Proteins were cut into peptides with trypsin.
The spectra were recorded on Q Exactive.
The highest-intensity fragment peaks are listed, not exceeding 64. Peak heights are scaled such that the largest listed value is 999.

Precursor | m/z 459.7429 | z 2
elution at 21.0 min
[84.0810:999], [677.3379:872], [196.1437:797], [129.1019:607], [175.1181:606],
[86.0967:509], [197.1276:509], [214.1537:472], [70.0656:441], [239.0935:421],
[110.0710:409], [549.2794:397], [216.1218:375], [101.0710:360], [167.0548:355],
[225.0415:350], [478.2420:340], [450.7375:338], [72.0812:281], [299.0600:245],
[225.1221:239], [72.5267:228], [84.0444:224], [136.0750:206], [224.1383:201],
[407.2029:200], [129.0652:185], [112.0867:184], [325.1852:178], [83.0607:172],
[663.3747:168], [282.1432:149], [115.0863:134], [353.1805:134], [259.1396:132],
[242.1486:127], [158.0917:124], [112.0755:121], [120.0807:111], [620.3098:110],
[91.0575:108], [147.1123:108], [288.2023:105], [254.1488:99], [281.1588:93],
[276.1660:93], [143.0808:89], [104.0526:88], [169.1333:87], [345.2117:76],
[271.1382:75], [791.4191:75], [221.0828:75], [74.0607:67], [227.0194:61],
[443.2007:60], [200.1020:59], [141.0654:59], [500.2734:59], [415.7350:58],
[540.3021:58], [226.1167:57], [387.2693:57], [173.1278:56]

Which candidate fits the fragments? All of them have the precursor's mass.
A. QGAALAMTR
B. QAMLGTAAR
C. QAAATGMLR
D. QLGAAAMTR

D. Tally of matched b and y ions: 4 for A, 2 for B, 4 for C and 8 for D.

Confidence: 0.99
Fragment ions: imm T 74.0607 | imm Q-NH3 84.0444 | imm L/I 86.0967 | a_1 101.0710 | imm M 104.0526 | imm R-NH3 112.0867 | y_1-NH3 158.0917 | y_1 175.1181 | int(GAA) 200.1020 | a_2 214.1537 | b_2-H2O 224.1383 | b_2-NH3 225.1221 | b_2 242.1486 | y_2-NH3 259.1396 | int(GAAA) 271.1382 | y_2 276.1660 | b_3-H2O 281.1588 | b_3-NH3 282.1432 | b_4-NH3 353.1805 | y_3 407.2029 | prec-H2O(2+) 450.7375 | y_4 478.2420 | y_5 549.2794 | y_6 620.3098 | y_7 677.3379